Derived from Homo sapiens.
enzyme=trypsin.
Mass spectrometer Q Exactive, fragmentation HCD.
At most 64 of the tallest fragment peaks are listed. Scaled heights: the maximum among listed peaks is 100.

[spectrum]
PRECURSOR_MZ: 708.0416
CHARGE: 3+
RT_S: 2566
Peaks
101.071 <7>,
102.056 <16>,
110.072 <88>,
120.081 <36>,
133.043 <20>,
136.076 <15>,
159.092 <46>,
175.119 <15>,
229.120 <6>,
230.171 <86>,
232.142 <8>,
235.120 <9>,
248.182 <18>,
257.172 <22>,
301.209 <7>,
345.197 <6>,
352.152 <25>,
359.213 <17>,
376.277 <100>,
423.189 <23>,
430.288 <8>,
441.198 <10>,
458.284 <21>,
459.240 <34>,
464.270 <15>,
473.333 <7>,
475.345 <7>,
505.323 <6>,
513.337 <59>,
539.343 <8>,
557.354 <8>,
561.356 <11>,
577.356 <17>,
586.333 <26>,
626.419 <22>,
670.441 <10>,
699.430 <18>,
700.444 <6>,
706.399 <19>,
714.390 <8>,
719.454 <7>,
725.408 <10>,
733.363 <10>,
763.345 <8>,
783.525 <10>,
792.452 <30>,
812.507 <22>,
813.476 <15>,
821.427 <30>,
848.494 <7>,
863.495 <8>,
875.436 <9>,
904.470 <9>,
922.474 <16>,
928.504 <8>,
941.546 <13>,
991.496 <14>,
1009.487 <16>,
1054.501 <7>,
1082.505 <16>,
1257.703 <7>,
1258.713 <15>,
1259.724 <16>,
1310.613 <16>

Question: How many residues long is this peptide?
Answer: Residues: 13.

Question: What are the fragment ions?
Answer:
- 102.056: Imm-E
- 110.072: Imm-H
- 133.043: Imm-C(cam)
- 136.076: Imm-Y
- 159.092: Imm-W
- 229.120: int VE
- 230.171: whole tag
- 257.172: y2^2
- 301.209: b1
- 376.277: y1
- 464.270: b2
- 513.337: y2
- 577.356: b3
- 626.419: y3
- 706.399: b4
- 812.507: y4
- 821.427: b5
- 904.470: b6-H2O
- 922.474: b6
- 941.546: y5
- 1082.505: b7
- 1310.613: b9

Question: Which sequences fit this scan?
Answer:
- (tmt)-AYLEDTC(cam)VEWLHK(tmt) (confidence 0.99)

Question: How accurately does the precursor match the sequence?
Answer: The mass error is +2.8 ppm, as the calculated m/z is 708.0396.